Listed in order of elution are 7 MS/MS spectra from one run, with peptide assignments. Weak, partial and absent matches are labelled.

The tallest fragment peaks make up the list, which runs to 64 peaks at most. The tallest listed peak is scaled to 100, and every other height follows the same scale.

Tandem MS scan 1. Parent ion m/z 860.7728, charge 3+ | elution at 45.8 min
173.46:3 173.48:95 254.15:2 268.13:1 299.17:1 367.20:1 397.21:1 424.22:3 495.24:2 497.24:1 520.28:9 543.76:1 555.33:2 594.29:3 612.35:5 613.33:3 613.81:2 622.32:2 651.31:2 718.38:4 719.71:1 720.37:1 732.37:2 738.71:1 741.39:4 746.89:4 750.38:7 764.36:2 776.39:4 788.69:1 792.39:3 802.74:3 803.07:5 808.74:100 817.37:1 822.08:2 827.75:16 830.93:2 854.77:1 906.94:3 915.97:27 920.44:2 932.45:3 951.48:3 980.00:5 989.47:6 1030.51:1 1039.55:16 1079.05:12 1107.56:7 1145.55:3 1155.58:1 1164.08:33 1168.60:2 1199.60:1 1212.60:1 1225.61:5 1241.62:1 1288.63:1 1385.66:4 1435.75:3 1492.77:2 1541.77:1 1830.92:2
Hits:
#1 VGPP(ox)GPTGAP(ox)GPAGPLGEP(ox)GKEGPP(ox)GLR	70%
Precursor neutral mass: 2579.297 Da
Assignments:
555.33  y5
612.35  y6
741.39  y7
1039.55  y10
520.28  y10^2
1168.60  y11
1225.61  y12
1435.75  y14
718.38  y14^2
1492.77  y15
746.89  y15^2
830.93  y17^2
1830.92  y19
915.97  y19^2
951.48  y20^2
980.00  y21^2
1030.51  y22^2
1079.05  y23^2
1107.56  y24^2
1164.08  y25^2
776.39  y25^3
1212.60  y26^2
808.74  y26^3
827.75  y27^3
254.15  b3
367.20  b4
424.22  b5
622.32  b7
750.38  b9
920.44  b11
1145.55  b14
1541.77  b18
1155.58  y25-NH3^2
732.37  b9-H2O
854.77  prec-H2O^3
268.13  internal-GPP(ox)
299.17  internal-P(ox)GK
397.21  internal-PLGE
497.24  internal-P(ox)GPTGA

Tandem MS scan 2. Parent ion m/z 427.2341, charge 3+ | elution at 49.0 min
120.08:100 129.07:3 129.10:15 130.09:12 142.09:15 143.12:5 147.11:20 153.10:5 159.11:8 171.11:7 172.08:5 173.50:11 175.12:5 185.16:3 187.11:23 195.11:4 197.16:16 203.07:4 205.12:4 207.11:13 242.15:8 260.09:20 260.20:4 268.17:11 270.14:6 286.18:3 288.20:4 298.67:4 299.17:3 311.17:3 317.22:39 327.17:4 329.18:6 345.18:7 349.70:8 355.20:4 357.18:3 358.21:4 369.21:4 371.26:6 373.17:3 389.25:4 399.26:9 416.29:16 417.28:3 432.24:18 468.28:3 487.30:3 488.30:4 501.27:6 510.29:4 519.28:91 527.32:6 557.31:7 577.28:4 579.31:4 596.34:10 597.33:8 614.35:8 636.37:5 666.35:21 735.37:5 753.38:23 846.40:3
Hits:
#1 K(cm)VLQSFSDGLK	75%
Precursor neutral mass: 1278.680 Da
Assignments:
147.11  y1
260.20  y2
317.22  y3
159.11  y3^2
432.24  y4
519.28  y5
666.35  y6
753.38  y7
286.18  b2
399.26  b3
527.32  b4
614.35  b5
129.10  y1-H2O
130.09  y1-NH3
501.27  y5-H2O
735.37  y7-H2O
268.17  b2-H2O
510.29  b4-NH3
596.34  b5-H2O
298.67  b5-H2O^2
371.26  a3
143.12  internal-GL-CO
171.11  internal-GL
203.07  internal-SD
242.15  internal-LQ
260.09  internal-SDG
311.17  internal-LQS-H2O
329.18  internal-LQS
373.17  internal-SDGL
120.08  imm. F

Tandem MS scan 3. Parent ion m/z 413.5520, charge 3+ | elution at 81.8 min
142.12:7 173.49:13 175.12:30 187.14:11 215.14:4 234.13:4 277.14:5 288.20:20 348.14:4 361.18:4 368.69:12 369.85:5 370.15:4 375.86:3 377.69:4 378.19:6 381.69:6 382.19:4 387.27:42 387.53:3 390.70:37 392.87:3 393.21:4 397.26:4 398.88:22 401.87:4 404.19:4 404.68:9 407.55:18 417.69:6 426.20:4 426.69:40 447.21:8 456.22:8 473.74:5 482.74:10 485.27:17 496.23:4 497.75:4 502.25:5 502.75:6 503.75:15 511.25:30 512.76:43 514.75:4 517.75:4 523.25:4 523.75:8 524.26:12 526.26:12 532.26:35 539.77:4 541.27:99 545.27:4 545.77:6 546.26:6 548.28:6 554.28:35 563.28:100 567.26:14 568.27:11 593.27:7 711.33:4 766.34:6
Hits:
#1 ITLSQVGDVLR and a calcium ion in place of two protons (+37.947 Da), position not fixed by the fragments	90%
Precursor neutral mass: 1237.634 Da
Assignments:
175.12  y1
288.20  y2
387.27  y3
456.22  y8^2
512.76  y9^2
563.28  y10^2
375.86  y10^3
215.14  b2
404.19  y7-NH3^2
447.21  y8-H2O^2
503.75  y9-H2O^2
554.28  y10-H2O^2
187.14  a2
407.55  prec-H2O^3

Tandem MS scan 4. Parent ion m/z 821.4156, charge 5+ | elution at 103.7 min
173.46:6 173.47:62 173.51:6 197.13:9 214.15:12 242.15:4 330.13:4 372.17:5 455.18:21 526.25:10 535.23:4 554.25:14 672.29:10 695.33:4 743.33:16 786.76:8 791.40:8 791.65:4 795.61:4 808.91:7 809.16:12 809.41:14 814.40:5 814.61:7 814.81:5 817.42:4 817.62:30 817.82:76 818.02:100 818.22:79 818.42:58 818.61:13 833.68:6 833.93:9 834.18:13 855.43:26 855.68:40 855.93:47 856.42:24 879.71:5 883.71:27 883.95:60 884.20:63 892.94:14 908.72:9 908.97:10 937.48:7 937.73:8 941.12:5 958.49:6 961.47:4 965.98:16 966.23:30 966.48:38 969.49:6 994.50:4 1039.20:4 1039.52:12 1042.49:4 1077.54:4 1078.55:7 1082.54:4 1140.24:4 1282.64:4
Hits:
#1 QIDDVLSVASVRPAVLQVEC(cm)HPYLAQNELIAHC(cm)QAR at M+1	90%
Mods: carboxymethylation on C20 and carboxymethylation on C33
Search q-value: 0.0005
Precursor neutral mass: 4102.042 Da (M+1 peak)
Assignments:
535.23  y4
672.29  y5
743.33  y6
372.17  y6^2
969.49  y8
892.94  y15^2
961.47  y16^2
1140.24  y30^3
242.15  b2
455.18  b4-NH3
554.25  b5-NH3
1082.54  b20-NH3^2
214.15  a2
817.62  prec-H2O^5
817.82  prec-NH3^5
330.13  internal-DDV
818.02  prec-NH3^5 isotope
818.22  prec-NH3^5 2nd isotope
818.42  prec-NH3^5 3rd isotope

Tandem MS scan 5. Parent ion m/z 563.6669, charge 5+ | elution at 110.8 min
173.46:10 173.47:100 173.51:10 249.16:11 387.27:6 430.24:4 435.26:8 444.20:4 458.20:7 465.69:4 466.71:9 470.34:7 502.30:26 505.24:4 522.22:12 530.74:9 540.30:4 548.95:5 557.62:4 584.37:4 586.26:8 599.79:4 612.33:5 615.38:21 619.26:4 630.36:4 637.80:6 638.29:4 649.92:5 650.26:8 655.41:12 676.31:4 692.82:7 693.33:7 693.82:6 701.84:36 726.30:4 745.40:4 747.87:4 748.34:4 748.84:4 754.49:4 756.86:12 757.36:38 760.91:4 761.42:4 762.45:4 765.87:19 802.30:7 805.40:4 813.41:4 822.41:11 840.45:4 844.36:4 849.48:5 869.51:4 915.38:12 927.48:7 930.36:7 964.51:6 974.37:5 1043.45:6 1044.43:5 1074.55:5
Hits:
#1 IYEDHDAAQQLQGFYDQVANPLLK and a calcium ion in place of two protons (+37.947 Da), position not fixed by the fragments	40%
Precursor neutral mass: 2813.298 Da
Assignments:
470.34  y4
584.37  y5
655.41  y6
754.49  y7
599.79  y10^2
701.84  y12^2
765.87  y13^2
822.41  y14^2
915.38  b8
458.20  b8^2
1043.45  b9
522.22  b9^2
586.26  b10^2
693.33  y12-NH3^2
756.86  y13-H2O^2
757.36  y13-NH3^2
813.41  y14-H2O^2
249.16  a2

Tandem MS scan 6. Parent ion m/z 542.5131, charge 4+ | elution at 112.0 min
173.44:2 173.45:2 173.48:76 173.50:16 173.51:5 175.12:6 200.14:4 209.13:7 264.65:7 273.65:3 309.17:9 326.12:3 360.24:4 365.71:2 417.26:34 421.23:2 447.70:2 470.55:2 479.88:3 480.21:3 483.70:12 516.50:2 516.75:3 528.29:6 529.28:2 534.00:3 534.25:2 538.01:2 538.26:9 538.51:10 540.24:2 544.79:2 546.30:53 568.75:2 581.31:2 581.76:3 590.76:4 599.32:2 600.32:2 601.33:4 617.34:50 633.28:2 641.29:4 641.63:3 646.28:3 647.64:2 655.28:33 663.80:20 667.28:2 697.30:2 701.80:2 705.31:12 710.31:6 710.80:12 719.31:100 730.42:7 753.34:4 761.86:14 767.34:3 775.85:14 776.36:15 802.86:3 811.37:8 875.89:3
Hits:
#1 NLQQEISDLTEQIAEGGKR + a calcium ion in place of two protons (+37.947 Da) (site open)	40%
Precursor neutral mass: 2166.023 Da
Assignments:
175.12  y1
360.24  y3
417.26  y4
209.13  y4^2
546.30  y5
273.65  y5^2
617.34  y6
309.17  y6^2
730.42  y7
365.71  y7^2
544.79  y10^2
601.33  y11^2
528.29  y5-H2O
264.65  y5-H2O^2
599.32  y6-H2O
600.32  y6-NH3
421.23  y8-NH3^2
200.14  a2
538.01  prec-H2O^4
538.26  prec-NH3^4
538.51  prec-NH3^4 isotope

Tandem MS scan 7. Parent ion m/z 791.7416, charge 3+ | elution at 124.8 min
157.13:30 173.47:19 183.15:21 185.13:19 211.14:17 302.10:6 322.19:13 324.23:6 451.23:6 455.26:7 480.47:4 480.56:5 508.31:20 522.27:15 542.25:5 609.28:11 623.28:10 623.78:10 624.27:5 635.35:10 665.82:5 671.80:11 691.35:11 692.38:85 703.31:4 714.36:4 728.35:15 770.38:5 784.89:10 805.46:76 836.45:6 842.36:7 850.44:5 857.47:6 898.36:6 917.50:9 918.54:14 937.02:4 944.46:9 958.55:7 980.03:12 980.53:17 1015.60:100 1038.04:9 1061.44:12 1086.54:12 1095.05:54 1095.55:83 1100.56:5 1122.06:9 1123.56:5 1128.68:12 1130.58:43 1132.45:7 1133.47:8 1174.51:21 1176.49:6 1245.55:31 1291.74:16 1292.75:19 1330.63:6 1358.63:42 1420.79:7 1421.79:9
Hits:
#1 IAN(deam)DSSLNHEYLPILGLAEFR	80%
#2 IANDSSLN(deam)HEYLPILGLAEFR	10%
Too few site-determining ions to place the modification firmly.
Precursor neutral mass: 2372.203 Da
Assignments (best match):
322.19  y2
451.23  y3
522.27  y4
635.35  y5
692.38  y6
805.46  y7
918.54  y8
1015.60  y9
508.31  y9^2
1128.68  y10
1291.74  y11
1420.79  y12
836.45  y14^2
980.03  y17^2
1095.05  y19^2
1130.58  y20^2
185.13  b2
1245.55  b11
623.28  b11^2
1358.63  b12
728.35  b13^2
784.89  b14^2
1086.54  y19-NH3^2
1122.06  y20-NH3^2
157.13  a2
1330.63  a12
183.15  internal-LP-CO
211.14  internal-LP
302.10  internal-AN(deam)D
324.23  internal-LPI
623.78  b11^2 isotope
980.53  y17^2 isotope
1095.55  y19^2 isotope
1292.75  y11 isotope
1421.79  y12 isotope

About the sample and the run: The sample was obtained from Sus scrofa. The sample: material: vocal fold; treatment: native (not decellularized). Protein digestion was performed with trypsin. The instrument was Orbitrap Fusion.